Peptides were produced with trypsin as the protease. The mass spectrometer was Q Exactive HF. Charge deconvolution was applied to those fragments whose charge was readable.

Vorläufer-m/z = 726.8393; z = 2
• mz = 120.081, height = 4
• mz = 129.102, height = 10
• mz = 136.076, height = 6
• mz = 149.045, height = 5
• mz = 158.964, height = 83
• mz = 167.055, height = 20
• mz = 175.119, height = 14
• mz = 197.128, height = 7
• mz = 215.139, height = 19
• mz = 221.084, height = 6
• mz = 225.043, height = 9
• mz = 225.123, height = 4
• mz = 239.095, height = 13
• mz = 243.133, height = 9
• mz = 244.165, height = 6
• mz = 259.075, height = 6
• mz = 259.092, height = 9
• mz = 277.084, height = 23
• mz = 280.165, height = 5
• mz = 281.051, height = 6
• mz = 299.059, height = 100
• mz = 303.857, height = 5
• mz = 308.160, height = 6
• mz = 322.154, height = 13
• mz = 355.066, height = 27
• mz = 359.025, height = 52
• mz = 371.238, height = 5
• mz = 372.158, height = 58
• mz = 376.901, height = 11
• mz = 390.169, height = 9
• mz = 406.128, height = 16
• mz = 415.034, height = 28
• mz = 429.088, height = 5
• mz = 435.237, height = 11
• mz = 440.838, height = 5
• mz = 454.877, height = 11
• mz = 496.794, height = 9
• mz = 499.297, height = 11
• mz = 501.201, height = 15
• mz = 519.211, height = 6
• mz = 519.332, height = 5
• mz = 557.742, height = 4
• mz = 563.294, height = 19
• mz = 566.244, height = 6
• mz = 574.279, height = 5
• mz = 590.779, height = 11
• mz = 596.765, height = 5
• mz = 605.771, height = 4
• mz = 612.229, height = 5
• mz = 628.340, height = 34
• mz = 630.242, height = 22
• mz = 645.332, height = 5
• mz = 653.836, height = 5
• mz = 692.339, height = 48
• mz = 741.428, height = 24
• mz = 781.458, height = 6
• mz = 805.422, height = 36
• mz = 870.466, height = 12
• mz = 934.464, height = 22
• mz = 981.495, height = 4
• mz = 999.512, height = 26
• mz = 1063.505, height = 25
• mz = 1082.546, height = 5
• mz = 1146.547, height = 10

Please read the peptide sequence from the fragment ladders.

Precursor m/z = 726.8393, charge = 2+, neutral mass = 1451.664 Da.

y ladder from the C-terminus, baseline water + proton = 19.018:
y1 175.119: +156.101 = R
y2 322.154: +147.035 = M(+15.99)
y3 435.237: +113.083 = L/I
y4 563.294: +128.057 = Q
y5 692.339: +129.045 = E
y6 805.422: +113.083 = L/I
y7 934.464: +129.042 = E
y8 1063.505: +129.041 = E
Delta (MH+ - last y): 389.17 = a gap, not read here

b ladder as read from the N-terminus, with a proton (1.007) as the base:
b2 243.133: +242.126 = perhaps E + L/I, or K + N (order unknown)
b3 390.169: +147.036 = M(+15.99)
b4 519.211: +129.042 = E

The steps fix {242.126}M(ox)EELEQLM(ox)R, where a mass stands for residues that they leave open. L stands for leucine or isoleucine, which have the same mass.

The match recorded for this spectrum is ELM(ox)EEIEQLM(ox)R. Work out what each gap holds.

Gap 242.126 -> EL (242.127)
Total: 1451.664 Da calculated, 1451.664 Da from the precursor.

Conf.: 0.99
Assigned peaks:
- 175.119: y1
- 215.139: a2
- 225.123: b2-H2O
- 243.133: b2
- 322.154: y2
- 371.238: y3-CH4SO
- 372.158: b3-H2O
- 390.169: b3
- 406.128: int(M(ox)EE)
- 435.237: y3
- 499.297: y4-CH4SO
- 501.201: b4-H2O
- 519.211: b4
- 563.294: y4
- 596.765: y9-H2O 2+
- 605.771: y9 2+
- 628.340: y5-CH4SO
- 630.242: b5-H2O
- 692.339: y5
- 741.428: y6-CH4SO
- 805.422: y6
- 870.466: y7-CH4SO
- 934.464: y7
- 999.512: y8-CH4SO
- 1063.505: y8
- 1146.547: y9-CH4SO